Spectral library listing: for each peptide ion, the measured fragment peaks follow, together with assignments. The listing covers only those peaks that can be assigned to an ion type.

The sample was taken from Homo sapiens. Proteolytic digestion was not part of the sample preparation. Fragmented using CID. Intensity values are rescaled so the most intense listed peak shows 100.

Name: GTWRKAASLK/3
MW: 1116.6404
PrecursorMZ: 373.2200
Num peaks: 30
129.102 5 y1-H2O
130.086 4 y1-NH3
131.082 3 a2
147.113 5 y1
159.076 3 b2
159.091 2 W immonium
245.155 1 y5 2+
260.196 1 y2
306.174 6 b5-H2O 2+
320.531 7 y8 3+
341.693 6 b6-H2O 2+
347.232 3 y3
350.698 9 b6 2+
354.214 10 y9 3+
367.217 100 prec-H2O 3+
386.217 3 b7 2+
387.253 3 y7 2+
400.255 1 y4-H2O
418.266 8 y4
420.727 2 b8-H2O 2+
429.730 2 b8 2+
471.285 11 internal WRK
472.277 12 y5-NH3
477.268 13 b9-H2O 2+
480.293 49 y8 2+
486.275 13 b9 2+
489.302 8 y5
501.254 2 b4
629.351 3 b5
771.419 1 b7
P(correct): 99%